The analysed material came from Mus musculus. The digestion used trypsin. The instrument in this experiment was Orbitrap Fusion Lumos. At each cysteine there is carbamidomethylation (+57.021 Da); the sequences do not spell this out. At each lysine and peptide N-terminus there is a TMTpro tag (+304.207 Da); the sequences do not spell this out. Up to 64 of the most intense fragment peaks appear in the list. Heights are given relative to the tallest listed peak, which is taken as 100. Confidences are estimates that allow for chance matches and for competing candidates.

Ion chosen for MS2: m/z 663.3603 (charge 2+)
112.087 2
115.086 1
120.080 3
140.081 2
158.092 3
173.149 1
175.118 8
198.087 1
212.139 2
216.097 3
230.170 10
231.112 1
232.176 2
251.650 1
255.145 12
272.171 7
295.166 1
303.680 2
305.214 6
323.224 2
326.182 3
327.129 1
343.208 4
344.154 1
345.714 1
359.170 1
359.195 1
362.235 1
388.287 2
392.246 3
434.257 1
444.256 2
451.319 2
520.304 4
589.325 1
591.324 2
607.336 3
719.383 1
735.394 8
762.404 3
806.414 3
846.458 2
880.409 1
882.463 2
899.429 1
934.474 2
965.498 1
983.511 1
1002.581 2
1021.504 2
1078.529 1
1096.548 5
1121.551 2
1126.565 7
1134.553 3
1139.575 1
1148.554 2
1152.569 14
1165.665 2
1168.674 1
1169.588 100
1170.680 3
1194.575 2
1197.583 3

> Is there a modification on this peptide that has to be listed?
None.

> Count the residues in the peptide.
The peptide has 9 residues.

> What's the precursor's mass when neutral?
(m/z − 1.00728) × 2 = 1324.706 Da.

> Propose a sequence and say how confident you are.
SQSQFTAPR
Confidence in the match: high, 99%

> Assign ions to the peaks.
175.118 y1 +R, 272.171 y2 +P, 343.208 y3 +A, 444.256 y4 +T, 591.324 y5 +F, 719.383 y6 +Q, 806.414 y7 +S, 934.474 y8 +Q, 392.246 b1 +S, 520.304 b2 +Q, 607.336 b3 +S, 735.394 b4 +Q, 882.463 b5 +F, 983.511 b6 +T, 158.092 y1-NH3, 255.145 y2-NH3, 326.182 y3-NH3, 589.325 b3-H2O, 965.498 b6-H2O, 344.154 int QSQ, 112.087 imm R-NH3, 120.080 imm F, 305.214 tag ion

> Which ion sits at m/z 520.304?
You are looking at b2 at m/z 520.304, which corresponds to the first 2 residues (SQ), charge 1+.